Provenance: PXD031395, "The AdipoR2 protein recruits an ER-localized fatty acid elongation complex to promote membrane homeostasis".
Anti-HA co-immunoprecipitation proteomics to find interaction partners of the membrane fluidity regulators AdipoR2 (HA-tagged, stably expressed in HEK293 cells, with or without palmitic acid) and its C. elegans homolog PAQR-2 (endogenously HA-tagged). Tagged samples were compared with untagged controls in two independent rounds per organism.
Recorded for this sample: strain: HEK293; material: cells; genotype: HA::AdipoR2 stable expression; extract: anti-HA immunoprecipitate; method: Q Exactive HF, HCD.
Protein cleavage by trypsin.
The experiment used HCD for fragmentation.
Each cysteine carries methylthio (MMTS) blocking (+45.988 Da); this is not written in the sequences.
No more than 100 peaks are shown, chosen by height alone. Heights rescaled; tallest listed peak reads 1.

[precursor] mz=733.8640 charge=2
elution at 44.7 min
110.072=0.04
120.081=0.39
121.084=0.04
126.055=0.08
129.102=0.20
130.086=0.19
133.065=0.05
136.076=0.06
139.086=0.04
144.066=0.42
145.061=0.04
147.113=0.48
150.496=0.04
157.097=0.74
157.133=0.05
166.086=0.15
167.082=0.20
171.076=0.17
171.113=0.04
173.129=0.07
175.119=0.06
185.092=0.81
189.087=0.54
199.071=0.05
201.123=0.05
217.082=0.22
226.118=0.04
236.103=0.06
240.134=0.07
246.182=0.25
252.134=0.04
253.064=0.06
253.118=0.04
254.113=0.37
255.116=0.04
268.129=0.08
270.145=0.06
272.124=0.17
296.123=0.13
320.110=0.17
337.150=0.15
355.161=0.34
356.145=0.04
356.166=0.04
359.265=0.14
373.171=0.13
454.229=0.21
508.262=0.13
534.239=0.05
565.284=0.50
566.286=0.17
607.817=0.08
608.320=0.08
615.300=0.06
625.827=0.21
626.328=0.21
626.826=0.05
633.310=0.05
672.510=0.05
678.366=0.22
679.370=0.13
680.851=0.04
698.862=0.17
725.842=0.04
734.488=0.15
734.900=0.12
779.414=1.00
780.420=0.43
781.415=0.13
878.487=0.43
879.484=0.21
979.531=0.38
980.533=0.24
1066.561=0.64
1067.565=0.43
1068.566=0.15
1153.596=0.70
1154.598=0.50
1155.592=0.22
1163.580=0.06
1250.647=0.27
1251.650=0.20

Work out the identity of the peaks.
y1 at 147.113 | y2 at 246.182 | y3 at 359.265 | y4 at 508.262 | y5 at 565.284 | y6 at 678.366 | y7 at 779.414 | y8 at 878.487 | y9 at 979.531 | y10 at 1066.561 | y11 at 1153.596 | y12 at 1250.647 | y12(2+) at 625.827 | b2 at 217.082 | y1-18 at 129.102 | y1-17 at 130.086 | b2-18 at 199.071 | b3-18 at 296.123 | a2 at 189.087 | int PS-28 at 157.097 | int PS-18 at 167.082 | int LG at 171.113 | int TV-28 at 173.129 | int PS at 185.092 | int TV at 201.123 | int PSS-18 at 254.113 | int PSS at 272.124 | int LGC at 320.110 | int TPSS at 373.171 | int PSS-18 iso1 at 255.116 | y5 iso1 at 566.286 | y12(2+) iso1 at 626.328 | y12(2+) iso2 at 626.826 | y6 iso1 at 679.370 | y7 iso1 at 780.420 | y8 iso1 at 879.484 | y9 iso1 at 980.533 | y10 iso1 at 1067.565 | y10 iso2 at 1068.566 | y11 iso1 at 1154.598 | y11 iso2 at 1155.592 | y12 iso1 at 1251.650

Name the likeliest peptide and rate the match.
DTPSSTVTLGCLVK (prob. 0.99)

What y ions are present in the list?
y1, y2, y3, y4, y5, y6, y7, y8, y9, y10, y11 and y12.

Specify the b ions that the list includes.
b2.